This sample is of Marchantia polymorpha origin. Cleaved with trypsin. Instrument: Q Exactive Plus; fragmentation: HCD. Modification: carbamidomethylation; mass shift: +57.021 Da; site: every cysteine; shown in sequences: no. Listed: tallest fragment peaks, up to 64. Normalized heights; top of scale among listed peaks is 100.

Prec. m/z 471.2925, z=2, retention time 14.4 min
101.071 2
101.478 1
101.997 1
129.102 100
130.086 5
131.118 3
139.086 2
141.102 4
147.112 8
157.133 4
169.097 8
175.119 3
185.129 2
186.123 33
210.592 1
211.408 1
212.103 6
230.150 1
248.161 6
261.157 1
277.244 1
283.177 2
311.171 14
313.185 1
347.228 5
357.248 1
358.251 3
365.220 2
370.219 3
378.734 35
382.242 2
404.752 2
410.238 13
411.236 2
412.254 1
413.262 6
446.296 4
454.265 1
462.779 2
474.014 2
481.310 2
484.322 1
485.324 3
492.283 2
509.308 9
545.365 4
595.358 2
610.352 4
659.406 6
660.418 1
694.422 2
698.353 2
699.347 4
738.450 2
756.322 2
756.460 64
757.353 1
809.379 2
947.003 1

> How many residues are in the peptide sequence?
9 residues in total.

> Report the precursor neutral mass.
The value is 940.570 Da, the product of (m/z − 1.00728) and 2.

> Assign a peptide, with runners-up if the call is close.
  GKPNVVVTK (prob. 0.99)

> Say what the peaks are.
| m/z | ion |
|---|---|
| 129.10 | y1-18 |
| 130.09 | y1-17 |
| 147.11 | y1 |
| 169.10 | b2-17 |
| 186.12 | b2 |
| 212.10 | int(PN) |
| 230.15 | y2-18 |
| 248.16 | y2 |
| 283.18 | b3 |
| 311.17 | int(PNV) |
| 313.19 | int(NVV) |
| 347.23 | y3 |
| 370.22 | y7-17(2+) |
| 378.73 | y7(2+) |
| 410.24 | int(PNVV) |
| 412.25 | int(NVVV) |
| 446.30 | y4 |
| 462.78 | parent-17(2+) |
| 509.31 | int(PNVVV) |
| 545.37 | y5 |
| 595.36 | b6 |
| 610.35 | int(PNVVVT) |
| 659.41 | y6 |
| 694.42 | b7 |
| 738.45 | y7-18 |
| 756.46 | y7 |

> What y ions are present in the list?
y1, y2, y3, y4, y5, y6 and y7.